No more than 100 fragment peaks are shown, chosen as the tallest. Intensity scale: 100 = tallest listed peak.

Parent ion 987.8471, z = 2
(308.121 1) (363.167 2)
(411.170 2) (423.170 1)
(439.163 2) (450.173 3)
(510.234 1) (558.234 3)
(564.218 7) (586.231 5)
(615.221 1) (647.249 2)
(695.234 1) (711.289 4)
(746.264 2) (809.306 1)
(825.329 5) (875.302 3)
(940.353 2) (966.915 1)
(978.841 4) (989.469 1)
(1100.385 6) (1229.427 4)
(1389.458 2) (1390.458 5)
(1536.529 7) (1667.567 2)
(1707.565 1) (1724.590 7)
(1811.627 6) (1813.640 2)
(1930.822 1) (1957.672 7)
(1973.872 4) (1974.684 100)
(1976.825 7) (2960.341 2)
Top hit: YSGMFC[Carbamidomethyl]EC[Carbamidomethyl]DNFNC[Carbamidomethyl]DR
Estimated confidence: 0.99
Other contenders: n/a
Modified residues: carbamidomethylation on C6, carbamidomethylation on C8 and carbamidomethylation on C13; Chemical formula: C79H111N23O29S4; Theoretical neutral mass: 1973.6801 Da; Precursor error: -0.2 ppm; Matched intensity: 82%; Cleavages seen: 12 of 14; Precursor neutral mass: 1973.680 Da
Peak labels:
308.121  b3
411.170  a4
423.170  internal-SGMF
439.163  b4
450.173  y3
558.234  a5
564.218  y4
586.231  b5
615.221  y9²⁺
695.234  y10²⁺
711.289  y5
746.264  b6
825.329  y6
875.302  b7
940.353  y7
978.841  prec-H2O²⁺
1100.385  y8
1229.427  y9
1389.458  y10
1536.529  y11
1667.567  y12
1707.565  y13-NH3
1724.590  y13
1811.627  y14
1974.684  prec

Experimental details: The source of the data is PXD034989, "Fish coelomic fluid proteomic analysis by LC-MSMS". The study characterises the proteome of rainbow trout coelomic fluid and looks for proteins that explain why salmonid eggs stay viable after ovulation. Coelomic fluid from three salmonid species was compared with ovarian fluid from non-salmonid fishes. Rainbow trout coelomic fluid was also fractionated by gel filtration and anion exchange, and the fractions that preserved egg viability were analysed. Digestion of the proteins employed trypsin. Mass spectrometer: timsTOF Pro.